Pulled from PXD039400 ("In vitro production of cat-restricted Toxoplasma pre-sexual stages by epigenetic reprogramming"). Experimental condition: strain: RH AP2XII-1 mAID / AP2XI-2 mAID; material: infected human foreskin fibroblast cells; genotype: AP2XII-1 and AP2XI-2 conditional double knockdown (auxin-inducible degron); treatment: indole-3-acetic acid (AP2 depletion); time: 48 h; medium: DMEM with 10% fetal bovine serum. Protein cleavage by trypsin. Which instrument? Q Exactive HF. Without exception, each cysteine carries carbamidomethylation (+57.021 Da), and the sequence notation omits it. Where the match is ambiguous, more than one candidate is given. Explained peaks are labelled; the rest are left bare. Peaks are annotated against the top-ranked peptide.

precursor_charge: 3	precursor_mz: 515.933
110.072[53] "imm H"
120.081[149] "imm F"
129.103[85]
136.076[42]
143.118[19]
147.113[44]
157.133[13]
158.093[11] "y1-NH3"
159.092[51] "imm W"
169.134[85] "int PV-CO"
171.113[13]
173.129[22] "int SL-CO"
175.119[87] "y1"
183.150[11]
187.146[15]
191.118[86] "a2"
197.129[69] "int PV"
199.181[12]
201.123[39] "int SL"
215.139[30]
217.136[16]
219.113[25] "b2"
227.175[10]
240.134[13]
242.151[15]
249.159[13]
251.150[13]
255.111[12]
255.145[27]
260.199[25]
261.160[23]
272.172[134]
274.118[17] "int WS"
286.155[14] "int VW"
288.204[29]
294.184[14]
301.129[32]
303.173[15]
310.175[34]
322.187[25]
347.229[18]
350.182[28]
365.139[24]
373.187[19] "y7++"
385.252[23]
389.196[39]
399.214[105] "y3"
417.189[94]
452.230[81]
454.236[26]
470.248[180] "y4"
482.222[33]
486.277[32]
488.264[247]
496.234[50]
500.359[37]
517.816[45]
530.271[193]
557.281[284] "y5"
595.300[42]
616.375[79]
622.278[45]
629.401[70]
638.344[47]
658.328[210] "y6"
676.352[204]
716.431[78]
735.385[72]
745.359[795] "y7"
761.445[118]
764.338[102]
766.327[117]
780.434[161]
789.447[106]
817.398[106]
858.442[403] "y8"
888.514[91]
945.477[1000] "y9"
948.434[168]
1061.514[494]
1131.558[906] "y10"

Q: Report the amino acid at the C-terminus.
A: Arginine, written R.

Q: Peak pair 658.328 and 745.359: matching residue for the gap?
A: A difference of 87.031 is observed; it matches serine (S), residue mass 87.032.

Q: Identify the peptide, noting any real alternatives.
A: AFPVWSLSTSASHR [99%]

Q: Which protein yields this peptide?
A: Aldehyde dehydrogenase, putative (BN1205_052905, A0A0F7UU84, Toxoplasma gondii), residues 151 to 164; number of other genes with the same peptide: 1.

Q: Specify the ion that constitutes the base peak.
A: What appears at m/z 945.477 is y9, namely the last 9 residues (SLSTSASHR), charge 1+.